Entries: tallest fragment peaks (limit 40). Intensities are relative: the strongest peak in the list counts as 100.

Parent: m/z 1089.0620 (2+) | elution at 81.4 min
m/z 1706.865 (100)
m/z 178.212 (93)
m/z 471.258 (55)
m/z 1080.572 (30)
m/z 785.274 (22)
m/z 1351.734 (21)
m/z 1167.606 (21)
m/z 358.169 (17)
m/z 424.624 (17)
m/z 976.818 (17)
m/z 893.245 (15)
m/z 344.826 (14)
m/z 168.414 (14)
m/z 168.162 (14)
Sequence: DK(gg)IPEEALSPSYLTVC(cam)LK 90%
Mods: a diglycine remnant of ubiquitin on K2 and carbamidomethylation on C16
Molecular formula: C96H157N23O32S
Theoretical neutral mass: 2176.1086 Da
Error: +0.4 ppm
Intensity explained: 54%
Protein's organism: Homo sapiens
Neutral mass: 2176.109 Da
Stretches of unproven order: D1-K2, P4-E6, A7-L8, P10-K18
Peak assignments: b2 358.169 | b3 471.258 | y9 1080.572 | y10 1167.606 | y12 1351.734 | y15 1706.865

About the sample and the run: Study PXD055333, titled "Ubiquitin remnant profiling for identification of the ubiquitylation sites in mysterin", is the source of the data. The sample under study is from Homo sapiens. The sample: strain: HEK293T; material: cells; genotype: mysterin ATPase mutant (K2426A/K2775A) overexpression; extract: K-ε-GG ubiquitin remnant peptide enrichment. Digestion: trypsin. MS instrument: Orbitrap Fusion Lumos | fragmentation: HCD.